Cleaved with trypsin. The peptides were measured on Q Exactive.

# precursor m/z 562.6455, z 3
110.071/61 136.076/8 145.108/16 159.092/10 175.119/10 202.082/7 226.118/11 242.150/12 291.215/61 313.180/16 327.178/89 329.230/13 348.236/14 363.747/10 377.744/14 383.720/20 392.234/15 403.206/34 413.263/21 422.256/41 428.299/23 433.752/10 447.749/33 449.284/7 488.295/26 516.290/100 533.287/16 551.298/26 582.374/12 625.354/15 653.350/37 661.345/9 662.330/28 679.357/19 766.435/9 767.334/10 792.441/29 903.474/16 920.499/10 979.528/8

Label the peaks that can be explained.
516.290 (b4+), 327.178 (b5++), 110.071 (imm(H)), 291.215 (y1+), 422.256 (y2+), 653.350 (b5+), 403.206 (b3+), 447.749 (b7++), 792.441 (y5+), 662.330 (y4-NH3+), 488.295 (a4+), 551.298 (y3+), 383.720 (b6++), 679.357 (y4+), 145.108 (whole tag), 533.287 (y3-H2O+), 903.474 (y6-NH3+), 625.354 (a5+), 242.150 (int LQ), 920.499 (y6+), 661.345 (y4-H2O+), 766.435 (b6+)

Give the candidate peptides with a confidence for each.
[iTRAQ4plex]-NSGIHLQLQEMK[iTRAQ4plex], 0.99

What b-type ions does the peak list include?
b3, b4, b5, b6 and b7.

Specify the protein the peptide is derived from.
Coiled-coil domain-containing protein 136 (Ccdc136, Q3TVA9), residues 472 to 483.

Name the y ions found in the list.
y1, y2, y3, y4, y5 and y6.

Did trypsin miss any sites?
Missed sites: 0.